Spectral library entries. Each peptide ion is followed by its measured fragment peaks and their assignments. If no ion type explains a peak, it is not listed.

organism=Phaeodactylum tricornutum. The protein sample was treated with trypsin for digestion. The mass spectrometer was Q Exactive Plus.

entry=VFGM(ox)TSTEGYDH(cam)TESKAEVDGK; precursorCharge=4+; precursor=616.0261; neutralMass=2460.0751
#1 171.076 | 11 = int(TS-H2O)
#2 177.102 | 5 = int(FG-CO)
#3 186.123 | 10 = y2-H2O+
#4 187.107 | 6 = y2-NH3+
#5 189.087 | 8 = int(TS)
#6 201.086 | 6 = int(AE)
#7 203.102 | 6 = int(TE-CO)
#8 204.134 | 73 = y2+
#9 205.064 | 31 = int(GM(ox))
#10 205.095 | 11 = int(FG)
#11 219.149 | 100 = a2+
#12 231.098 | 5 = int(TE)
#13 247.143 | 22 = b2+
#14 249.089 | 7 = int(M(ox)T)
#15 272.123 | 5 = int(VDG)
#16 288.101 | 6 = int(GM(ox)T-H2O)
#17 301.151 | 4 = y3-H2O+
#18 304.164 | 19 = b3+
#19 306.111 | 11 = int(GM(ox)T)
#20 319.160 | 34 = y3+
#21 352.131 | 9 = int(FGM(ox))
#22 418.229 | 19 = y4+
#23 529.262 | 5 = y5-H2O+
#24 547.271 | 12 = y5+
#25 618.308 | 22 = y6+
#26 620.306 | 7 = y11-H2O++
#27 629.306 | 19 = y11++
#28 686.822 | 9 = y12++
#29 746.410 | 4 = y7+
#30 759.345 | 4 = y13-H2O++
#31 759.831 | 4 = y13-NH3++
#32 768.349 | 8 = y13++
#33 787.853 | 11 = y14-H2O++
#34 796.860 | 41 = y14++
#35 833.442 | 10 = y8+
#36 852.376 | 12 = y15-H2O++
#37 861.382 | 22 = y15++
#38 902.902 | 7 = y16-H2O++
#39 911.908 | 24 = y16++
#40 946.415 | 11 = y17-H2O++
#41 955.422 | 27 = y17++
#42 962.481 | 8 = y9+
#43 996.941 | 8 = y18-H2O++
#44 1005.947 | 22 = y18++
#45 1063.525 | 15 = y10+
#46 1257.603 | 6 = y11+
$$$$
How sure: probable